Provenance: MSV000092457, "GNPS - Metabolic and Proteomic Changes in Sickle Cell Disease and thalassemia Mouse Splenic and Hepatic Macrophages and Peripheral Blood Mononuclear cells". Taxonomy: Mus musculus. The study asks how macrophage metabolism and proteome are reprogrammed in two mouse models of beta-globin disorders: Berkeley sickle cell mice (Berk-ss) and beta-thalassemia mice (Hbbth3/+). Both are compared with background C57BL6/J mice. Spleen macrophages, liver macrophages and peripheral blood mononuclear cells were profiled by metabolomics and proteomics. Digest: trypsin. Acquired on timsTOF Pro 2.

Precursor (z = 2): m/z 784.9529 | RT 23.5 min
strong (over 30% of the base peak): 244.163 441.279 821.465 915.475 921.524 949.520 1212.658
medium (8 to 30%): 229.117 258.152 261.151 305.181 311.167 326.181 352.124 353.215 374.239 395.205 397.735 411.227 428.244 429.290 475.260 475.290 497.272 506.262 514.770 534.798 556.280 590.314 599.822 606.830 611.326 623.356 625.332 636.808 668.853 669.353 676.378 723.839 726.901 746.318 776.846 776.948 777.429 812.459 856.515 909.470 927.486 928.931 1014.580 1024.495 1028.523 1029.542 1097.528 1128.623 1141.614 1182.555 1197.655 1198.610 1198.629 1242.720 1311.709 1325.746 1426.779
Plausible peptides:
* KAQLNSAVDTIALPK, 0.99
Formula: C69H121N19O22 | Theoretical neutral mass: 1567.8934 Da | Precursor mass error: -1.3 ppm | Intensity explained: 34% | Bonds covered: 9 of 14 | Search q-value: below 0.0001 | Organism: Mus musculus | Measured neutral mass: 1567.891 Da | Residues whose order the peaks leave open: K1-L4, S6-A7, P14-K15
Annotated peaks: 244.16: y2, 311.17: b3-17, 441.28: b4, 506.26: b10-17^2, 514.77: b10^2, 606.83: b12^2, 625.33: b6-17, 676.38: y13-18^2, 812.46: b8, 856.52: y8, 909.47: b9-18, 927.49: b9, 1014.58: y10, 1028.52: b10, 1128.62: y11, 1141.61: b11, 1212.66: b12, 1325.75: b13
Further peaks fit a co-eluting peptide: TRPAANPIQFTLNK/2 at m/z 785.94, with 374.24: y3, 611.33: b6, 821.47: b8, 949.52: b9